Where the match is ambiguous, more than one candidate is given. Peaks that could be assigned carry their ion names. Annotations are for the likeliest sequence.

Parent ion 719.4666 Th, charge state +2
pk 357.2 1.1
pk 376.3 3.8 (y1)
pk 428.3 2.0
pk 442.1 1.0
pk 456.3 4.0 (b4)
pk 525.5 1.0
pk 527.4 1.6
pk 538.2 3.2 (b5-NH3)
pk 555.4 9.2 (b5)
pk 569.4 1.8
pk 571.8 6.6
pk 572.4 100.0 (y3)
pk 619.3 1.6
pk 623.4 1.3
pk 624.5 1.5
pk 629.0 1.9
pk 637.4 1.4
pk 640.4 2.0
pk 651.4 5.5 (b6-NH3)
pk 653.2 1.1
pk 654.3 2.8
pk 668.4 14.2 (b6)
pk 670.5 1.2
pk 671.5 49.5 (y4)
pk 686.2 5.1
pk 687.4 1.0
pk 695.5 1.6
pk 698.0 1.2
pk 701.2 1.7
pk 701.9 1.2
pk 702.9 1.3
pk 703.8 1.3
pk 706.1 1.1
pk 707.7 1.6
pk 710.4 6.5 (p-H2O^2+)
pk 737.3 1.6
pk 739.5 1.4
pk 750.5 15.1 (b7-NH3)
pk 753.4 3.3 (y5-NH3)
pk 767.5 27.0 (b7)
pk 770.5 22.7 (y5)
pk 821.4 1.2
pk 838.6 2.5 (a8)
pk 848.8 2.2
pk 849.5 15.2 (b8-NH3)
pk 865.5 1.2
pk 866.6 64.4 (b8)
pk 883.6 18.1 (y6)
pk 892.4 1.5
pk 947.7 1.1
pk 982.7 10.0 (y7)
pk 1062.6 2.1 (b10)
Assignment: IENVVLVVPVK(+229.16), probability 99%
Modified residues: a TMT 6/10/11-plex tag on K11
Molecular formula: C65[13C]4H121N14[15N]O17
Backbone bonds with an ion: 6 of 10
Source protein: Xaa-Pro aminopeptidase 1 (XPNPEP1, Q9NQW7)
Position in protein: 536-546
Observed mass: 1436.919 Da

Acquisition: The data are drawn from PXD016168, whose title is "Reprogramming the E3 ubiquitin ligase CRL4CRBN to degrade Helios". Species: Homo sapiens. Sample details: run type: fraction series; strain: Jurkat; material: cells; health: T-cell acute lymphoblastic leukemia cell line; time: 4 hours; tmt channels: vehicle (DMSO) x3, ALV1 1 µM, ALV2 1 µM; fraction: 7. For digestion, trypsin was used. Spectra were recorded on Orbitrap Fusion Lumos using CID fragmentation. Fragment masses are of low resolution, good to about 0.5 m/z.